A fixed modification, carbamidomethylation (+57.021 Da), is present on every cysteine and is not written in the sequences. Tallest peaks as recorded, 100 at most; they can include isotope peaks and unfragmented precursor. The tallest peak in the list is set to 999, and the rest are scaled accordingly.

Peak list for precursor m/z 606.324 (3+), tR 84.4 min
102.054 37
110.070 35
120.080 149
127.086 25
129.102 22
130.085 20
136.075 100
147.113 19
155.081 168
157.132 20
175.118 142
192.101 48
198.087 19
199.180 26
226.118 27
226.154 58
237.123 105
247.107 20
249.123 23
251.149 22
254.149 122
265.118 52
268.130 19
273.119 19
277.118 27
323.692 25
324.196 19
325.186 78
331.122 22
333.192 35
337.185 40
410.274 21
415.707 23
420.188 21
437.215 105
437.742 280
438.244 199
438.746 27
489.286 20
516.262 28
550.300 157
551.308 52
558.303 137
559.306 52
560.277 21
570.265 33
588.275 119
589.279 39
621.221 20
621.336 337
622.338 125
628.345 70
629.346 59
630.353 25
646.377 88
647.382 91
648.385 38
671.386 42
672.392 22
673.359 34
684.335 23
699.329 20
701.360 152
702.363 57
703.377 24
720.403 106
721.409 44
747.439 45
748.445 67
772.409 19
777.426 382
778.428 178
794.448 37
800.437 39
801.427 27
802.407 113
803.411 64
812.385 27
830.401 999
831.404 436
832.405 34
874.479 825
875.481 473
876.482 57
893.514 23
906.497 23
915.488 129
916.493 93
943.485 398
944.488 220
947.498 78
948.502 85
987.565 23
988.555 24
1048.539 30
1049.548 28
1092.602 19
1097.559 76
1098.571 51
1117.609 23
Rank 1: TRENSLELPGVAIFDR, 0.99
Elemental formula: C79H129N23O26 | Matched intensity: 78% | Bonds covered: 10 of 15 | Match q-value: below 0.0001 | Protein match: Transmembrane protein (TGME49_233220, S8F2E2) | Organism: Toxoplasma gondii | Precursor neutral mass: 1815.950 Da
Fragment annotation: 102.054 (E immonium); 120.080 (F immonium); 127.086 (internal-PG-CO); 155.081 (internal-PG); 175.118 (y1); 254.149 (internal-PGV); 273.119 (y2-NH3); 325.186 (internal-PGVA); 331.122 (internal-ENS); 415.707 (b7^2+); 420.188 (y3-NH3); 437.215 (y3); 437.742 (y8^2+); 438.244 (y8^2+ isotope); 438.746 (y8^2+ 2nd isotope); 550.300 (y4); 551.308 (y4 isotope); 560.277 (a5); 570.265 (b5-H2O); 588.275 (b5); 589.279 (b5 isotope); 621.336 (y5); 622.338 (y5 isotope); 673.359 (a6); 684.335 (b6-NH3); 701.360 (b6); 702.363 (b6 isotope); 703.377 (y6-NH3); 720.403 (y6); 721.409 (y6 isotope); 777.426 (y7); 778.428 (y7 isotope); 802.407 (a7); 803.411 (a7 isotope); 812.385 (b7-H2O); 830.401 (b7); 831.404 (b7 isotope); 832.405 (b7 2nd isotope); 874.479 (y8); 875.481 (y8 isotope); 876.482 (y8 2nd isotope); 915.488 (a8); 916.493 (a8 isotope); 943.485 (b8); 944.488 (b8 isotope); 987.565 (y9); 1097.559 (b10); 1098.571 (b10 isotope)

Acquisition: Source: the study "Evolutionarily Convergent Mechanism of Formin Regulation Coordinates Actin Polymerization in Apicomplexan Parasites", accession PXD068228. The material is from Toxoplasma gondii ME49. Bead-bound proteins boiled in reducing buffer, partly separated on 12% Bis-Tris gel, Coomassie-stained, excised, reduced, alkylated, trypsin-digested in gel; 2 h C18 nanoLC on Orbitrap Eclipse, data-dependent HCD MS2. Peptides were generated by digestion with trypsin. Acquisition instrument: Orbitrap Eclipse.